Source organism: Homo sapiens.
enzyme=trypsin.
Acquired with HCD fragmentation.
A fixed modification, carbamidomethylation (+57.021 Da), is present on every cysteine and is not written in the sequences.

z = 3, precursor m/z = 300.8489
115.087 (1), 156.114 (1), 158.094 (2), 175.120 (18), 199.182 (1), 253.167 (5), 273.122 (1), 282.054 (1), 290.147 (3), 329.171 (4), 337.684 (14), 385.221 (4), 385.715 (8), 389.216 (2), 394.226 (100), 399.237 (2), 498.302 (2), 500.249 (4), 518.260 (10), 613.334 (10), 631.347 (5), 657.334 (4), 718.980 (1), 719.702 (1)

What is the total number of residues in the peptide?
A total of 7 residues.

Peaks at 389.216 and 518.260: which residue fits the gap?
The gap amounts to 129.044; the matching residue is glutamate (E) at residue mass 129.043.

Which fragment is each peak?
{"158.094": "y(1)-NH3", "175.120": "y(1)", "199.182": "a(2)", "273.122": "y(2)-NH3", "290.147": "y(2)", "329.171": "y(5)-NH3++", "337.684": "y(5)++", "385.221": "y(6)-H2O++", "385.715": "y(6)-NH3++", "389.216": "y(3)", "394.226": "y(6)++", "399.237": "internal LRE", "498.302": "internal LREV", "500.249": "y(4)-H2O", "518.260": "y(4)", "657.334": "y(5)-NH3"}

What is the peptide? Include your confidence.
ILREVDR (confidence 99%)

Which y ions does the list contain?
y1, y2, y3, y4, y5 and y6.

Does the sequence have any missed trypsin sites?
Yes: after R3 (1 in all).